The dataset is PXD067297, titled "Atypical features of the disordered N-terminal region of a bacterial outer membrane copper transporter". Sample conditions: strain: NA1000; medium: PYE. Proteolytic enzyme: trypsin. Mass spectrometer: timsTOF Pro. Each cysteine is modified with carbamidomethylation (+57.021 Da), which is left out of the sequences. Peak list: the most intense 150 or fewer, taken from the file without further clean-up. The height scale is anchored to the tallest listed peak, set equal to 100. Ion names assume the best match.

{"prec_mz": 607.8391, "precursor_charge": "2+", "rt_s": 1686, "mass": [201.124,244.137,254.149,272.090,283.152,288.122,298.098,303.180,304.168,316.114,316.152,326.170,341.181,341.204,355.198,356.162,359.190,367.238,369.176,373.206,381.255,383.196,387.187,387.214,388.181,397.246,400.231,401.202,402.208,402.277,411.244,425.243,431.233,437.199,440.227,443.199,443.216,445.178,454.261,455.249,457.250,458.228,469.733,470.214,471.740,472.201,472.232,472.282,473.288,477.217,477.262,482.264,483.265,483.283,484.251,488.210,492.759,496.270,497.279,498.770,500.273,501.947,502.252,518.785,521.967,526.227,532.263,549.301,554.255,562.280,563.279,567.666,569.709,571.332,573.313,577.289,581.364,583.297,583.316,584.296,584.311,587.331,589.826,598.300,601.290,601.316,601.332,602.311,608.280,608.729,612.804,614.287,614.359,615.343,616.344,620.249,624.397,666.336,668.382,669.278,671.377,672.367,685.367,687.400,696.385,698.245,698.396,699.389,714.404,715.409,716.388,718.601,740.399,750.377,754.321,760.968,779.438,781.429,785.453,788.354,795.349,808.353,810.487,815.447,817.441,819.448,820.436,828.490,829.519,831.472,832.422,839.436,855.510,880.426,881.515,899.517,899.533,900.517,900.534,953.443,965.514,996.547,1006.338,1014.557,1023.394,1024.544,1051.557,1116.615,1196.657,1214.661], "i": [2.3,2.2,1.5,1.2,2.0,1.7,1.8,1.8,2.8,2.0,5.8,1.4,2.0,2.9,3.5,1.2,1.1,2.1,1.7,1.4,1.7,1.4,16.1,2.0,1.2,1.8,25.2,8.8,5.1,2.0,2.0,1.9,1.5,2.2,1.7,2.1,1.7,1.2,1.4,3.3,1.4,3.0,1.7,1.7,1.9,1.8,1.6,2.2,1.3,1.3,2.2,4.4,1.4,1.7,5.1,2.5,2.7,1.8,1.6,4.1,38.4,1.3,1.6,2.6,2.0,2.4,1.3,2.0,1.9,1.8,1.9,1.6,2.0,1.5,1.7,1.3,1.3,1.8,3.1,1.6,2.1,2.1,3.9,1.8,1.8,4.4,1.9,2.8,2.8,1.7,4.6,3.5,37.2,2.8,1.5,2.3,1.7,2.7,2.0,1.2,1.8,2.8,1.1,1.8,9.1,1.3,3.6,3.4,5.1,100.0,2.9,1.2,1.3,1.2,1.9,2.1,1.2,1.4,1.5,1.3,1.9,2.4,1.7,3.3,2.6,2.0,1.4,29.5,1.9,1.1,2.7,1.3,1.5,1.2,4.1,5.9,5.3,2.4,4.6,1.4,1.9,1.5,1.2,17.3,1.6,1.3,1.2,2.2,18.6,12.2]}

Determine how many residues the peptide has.
The peptide has 12 residues.

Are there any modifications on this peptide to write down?
No modifications to list.

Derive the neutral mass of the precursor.
1213.664 Da, which is the difference m/z − 1.00728 multiplied by 2.

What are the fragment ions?
303.180 y3
400.231 y4
614.359 y6
715.409 y7
828.490 y8
899.533 y9
1014.557 y10
201.124 b2
316.152 b3
387.187 b4
500.273 b5
601.316 b6
714.404 b7
815.447 b8
484.251 y5-NH3
810.487 y8-H2O
881.515 y9-H2O
996.547 y10-H2O
498.770 y10-H2O²⁺
549.301 y11-H2O²⁺
369.176 b4-H2O
482.264 b5-H2O
583.316 b6-H2O
696.385 b7-H2O
359.190 a4
401.202 internal TDAL
402.208 internal TDAL isotope
483.265 b5-H2O isotope
900.534 y9 isotope

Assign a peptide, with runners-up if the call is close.
* VTDALTLTPGAR (firm, 99%)

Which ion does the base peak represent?
For m/z 715.409, the assignment is y7: the last 7 residues (TLTPGAR), charge 1+.

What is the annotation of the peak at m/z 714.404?
Peak m/z 714.404 -> b7: the first 7 residues (VTDALTL), charge 1+.

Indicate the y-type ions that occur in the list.
y3, y4, y6, y7, y8, y9 and y10.

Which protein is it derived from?
TonB-dependent receptor (CCNA_00185, A0A0H3C662), residues 482 to 493.